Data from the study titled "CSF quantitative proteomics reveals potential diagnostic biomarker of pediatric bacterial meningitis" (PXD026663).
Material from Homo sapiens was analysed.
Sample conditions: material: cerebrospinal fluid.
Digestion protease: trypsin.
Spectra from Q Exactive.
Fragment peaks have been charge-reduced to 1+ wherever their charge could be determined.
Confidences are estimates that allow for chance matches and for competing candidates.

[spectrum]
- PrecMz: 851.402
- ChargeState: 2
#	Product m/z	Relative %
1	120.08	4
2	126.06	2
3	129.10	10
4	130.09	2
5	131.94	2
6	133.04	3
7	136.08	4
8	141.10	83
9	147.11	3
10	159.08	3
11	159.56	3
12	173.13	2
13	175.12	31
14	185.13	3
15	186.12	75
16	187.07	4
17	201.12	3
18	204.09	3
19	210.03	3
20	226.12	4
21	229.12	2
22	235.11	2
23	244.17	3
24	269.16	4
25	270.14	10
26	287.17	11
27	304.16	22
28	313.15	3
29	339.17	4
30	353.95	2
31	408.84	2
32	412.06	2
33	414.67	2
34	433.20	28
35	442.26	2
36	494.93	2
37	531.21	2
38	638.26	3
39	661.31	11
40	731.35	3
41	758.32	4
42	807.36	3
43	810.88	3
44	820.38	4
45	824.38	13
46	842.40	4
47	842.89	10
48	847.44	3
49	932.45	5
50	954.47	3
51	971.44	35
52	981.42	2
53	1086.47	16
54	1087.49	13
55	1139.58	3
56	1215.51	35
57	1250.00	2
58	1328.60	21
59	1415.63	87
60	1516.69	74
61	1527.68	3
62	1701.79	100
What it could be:
1. (cam)-KTSLEDFYLDEER | 65%
2. K(cam)TSLEDFYLDEER | 25%
Observed mass: 1700.789 Da
Ions assigned under the best match:
- 120.08: immonium F
- 136.08: immonium Y
- 173.13: internal SL-CO
- 175.12: y1
- 186.12: b1
- 201.12: internal SL
- 229.12: internal LD
- 269.16: b2-H2O
- 270.14: b2-NH3
- 287.17: b2
- 304.16: y2
- 433.20: y3
- 531.21: y4-NH3
- 661.31: y5
- 731.35: b6
- 807.36: y6-NH3
- 824.38: y6
- 842.40: precursor-H2O++
- 842.89: precursor-NH3++
- 971.44: y7
- 1086.47: y8
- 1215.51: y9
- 1328.60: y10
- 1415.63: y11
- 1516.69: y12
- 1527.68: b12
- 1701.79: precursor